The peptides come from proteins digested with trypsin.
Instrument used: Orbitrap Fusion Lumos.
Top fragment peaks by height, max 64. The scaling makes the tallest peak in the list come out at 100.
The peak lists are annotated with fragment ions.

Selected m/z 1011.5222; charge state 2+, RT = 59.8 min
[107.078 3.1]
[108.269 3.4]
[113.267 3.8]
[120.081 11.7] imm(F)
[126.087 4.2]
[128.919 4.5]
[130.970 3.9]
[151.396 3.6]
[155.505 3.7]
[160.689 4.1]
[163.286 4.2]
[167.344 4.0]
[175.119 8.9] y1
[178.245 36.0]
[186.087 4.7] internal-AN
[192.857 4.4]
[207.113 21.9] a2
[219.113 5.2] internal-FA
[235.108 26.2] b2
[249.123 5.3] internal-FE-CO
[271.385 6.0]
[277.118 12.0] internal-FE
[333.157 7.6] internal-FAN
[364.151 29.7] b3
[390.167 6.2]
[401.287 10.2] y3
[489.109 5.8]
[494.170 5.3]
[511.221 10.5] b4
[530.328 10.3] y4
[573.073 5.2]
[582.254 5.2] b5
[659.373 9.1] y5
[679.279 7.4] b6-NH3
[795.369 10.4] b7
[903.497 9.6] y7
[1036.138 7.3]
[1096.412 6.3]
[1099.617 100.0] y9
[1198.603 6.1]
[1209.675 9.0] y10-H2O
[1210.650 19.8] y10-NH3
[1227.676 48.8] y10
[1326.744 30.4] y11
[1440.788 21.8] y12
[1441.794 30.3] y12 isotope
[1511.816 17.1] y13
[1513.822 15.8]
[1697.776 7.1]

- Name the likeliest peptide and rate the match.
  SFEFANVQPVMIEELLR
Match probability: 0.99

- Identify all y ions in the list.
  y1, y3, y4, y5, y7, y9, y10, y11, y12 and y13.